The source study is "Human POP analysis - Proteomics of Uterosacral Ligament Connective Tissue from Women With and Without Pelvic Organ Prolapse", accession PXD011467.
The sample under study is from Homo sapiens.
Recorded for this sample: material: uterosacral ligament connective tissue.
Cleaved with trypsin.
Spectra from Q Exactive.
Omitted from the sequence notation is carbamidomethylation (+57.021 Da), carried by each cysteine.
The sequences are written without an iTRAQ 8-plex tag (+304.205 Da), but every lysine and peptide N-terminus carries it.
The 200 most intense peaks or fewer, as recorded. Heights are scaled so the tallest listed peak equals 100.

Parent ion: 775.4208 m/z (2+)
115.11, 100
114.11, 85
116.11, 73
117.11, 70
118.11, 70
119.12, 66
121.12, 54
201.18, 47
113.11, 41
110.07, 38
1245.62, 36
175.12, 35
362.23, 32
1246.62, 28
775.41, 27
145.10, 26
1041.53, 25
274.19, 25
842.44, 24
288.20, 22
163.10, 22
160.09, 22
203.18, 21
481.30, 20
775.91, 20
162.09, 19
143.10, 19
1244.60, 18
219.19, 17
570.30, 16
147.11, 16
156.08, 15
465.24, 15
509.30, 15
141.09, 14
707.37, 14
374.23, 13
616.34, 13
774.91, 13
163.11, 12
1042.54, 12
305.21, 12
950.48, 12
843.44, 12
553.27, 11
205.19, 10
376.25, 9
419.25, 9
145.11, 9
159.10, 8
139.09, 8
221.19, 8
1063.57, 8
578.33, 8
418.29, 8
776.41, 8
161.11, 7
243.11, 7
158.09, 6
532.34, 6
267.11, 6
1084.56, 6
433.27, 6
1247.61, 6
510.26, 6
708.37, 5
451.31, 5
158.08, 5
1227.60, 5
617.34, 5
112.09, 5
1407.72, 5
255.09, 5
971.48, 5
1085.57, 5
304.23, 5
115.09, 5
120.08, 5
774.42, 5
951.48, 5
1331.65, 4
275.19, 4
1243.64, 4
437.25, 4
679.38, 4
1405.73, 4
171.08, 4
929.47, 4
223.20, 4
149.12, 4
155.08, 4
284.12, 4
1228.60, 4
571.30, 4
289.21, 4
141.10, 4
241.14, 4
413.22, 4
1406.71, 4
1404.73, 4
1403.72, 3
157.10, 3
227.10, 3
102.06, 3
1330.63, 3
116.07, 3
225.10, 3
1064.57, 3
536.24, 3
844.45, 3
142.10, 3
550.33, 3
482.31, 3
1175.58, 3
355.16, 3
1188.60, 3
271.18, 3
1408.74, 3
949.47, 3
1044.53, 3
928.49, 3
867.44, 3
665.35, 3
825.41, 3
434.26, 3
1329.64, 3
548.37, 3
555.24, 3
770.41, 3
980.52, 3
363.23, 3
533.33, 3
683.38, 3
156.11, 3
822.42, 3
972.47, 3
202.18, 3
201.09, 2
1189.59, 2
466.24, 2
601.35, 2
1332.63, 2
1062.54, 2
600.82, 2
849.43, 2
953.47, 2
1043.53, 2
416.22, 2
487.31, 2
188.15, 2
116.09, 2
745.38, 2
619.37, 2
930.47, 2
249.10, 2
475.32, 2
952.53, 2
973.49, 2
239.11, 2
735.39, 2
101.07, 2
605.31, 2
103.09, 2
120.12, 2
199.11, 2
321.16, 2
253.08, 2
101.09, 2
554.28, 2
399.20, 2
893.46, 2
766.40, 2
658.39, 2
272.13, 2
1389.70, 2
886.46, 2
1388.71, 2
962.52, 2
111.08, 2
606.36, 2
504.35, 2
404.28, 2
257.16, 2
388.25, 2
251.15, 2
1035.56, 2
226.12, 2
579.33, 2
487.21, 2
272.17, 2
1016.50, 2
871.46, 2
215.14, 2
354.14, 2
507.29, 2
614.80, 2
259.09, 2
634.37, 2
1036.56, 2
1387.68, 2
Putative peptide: GFP(+15.99)GTSLPGPSGR 90%
Modifications: oxidation on P3
Theoretical neutral mass: 1548.8203 Da
Error: +4.3 ppm
Organism: Homo sapiens
Order not fixed by the main ion series: P8-G9, P10-G12
Fragment assignments:
112.09 → imm. R-NH3
113.11 → reporter ion
114.11 → reporter ion
115.11 → reporter ion
116.11 → reporter ion
117.11 → reporter ion
118.11 → reporter ion
119.12 → reporter ion
120.12 → reporter ion
121.12 → reporter ion
158.09 → y1-NH3
175.12 → y1
362.23 → b1
363.23 → b1+i
399.20 → y4-NH3
416.22 → y4
481.30 → a2
482.31 → a2+i
509.30 → b2
553.27 → y6-NH3
554.28 → y6-NH3+i
570.30 → y6
571.30 → y6+i
679.38 → b4
683.38 → y7
766.40 → precursor-H2O^2
770.41 → y8
775.41 → precursor^2
775.91 → precursor^2+i
776.41 → precursor^2+2i
849.43 → b6-H2O
867.44 → b6
871.46 → y9
928.49 → y10
962.52 → b7-H2O
980.52 → b7
1041.53 → y11
1042.54 → y11+i
1043.53 → y11+2i
1044.53 → y11+3i
1188.60 → y12
1189.59 → y12+i